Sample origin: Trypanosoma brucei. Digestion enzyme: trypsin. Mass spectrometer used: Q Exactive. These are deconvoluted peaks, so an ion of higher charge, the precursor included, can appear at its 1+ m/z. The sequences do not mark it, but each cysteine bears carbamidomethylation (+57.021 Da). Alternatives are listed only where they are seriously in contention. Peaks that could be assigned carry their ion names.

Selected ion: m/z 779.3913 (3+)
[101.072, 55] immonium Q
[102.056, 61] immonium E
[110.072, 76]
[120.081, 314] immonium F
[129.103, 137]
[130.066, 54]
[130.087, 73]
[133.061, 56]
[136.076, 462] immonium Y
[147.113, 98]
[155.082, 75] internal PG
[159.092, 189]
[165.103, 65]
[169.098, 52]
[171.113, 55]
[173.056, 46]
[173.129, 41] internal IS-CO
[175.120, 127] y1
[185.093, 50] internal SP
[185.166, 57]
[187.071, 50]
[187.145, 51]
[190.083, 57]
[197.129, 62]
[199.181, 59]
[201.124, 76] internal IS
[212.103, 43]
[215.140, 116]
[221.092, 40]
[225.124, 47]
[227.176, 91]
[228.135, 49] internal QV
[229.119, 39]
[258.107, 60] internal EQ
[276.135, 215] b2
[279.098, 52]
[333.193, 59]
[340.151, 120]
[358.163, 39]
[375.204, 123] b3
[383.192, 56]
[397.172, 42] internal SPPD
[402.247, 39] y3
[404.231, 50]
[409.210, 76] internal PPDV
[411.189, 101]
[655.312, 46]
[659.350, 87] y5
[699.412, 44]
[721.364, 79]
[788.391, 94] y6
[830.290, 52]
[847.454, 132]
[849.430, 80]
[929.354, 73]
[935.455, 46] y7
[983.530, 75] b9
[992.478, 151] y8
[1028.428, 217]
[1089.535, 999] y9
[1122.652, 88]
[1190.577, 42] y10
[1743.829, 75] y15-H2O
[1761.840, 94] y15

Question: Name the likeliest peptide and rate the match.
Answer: FQVISPPDVYTPGFEQENIR, probability 99%

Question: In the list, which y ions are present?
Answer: y1, y3, y5, y6, y7, y8, y9, y10 and y15.

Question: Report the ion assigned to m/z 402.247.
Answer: m/z 402.247 = y3; the last 3 residues (NIR), charge 1+.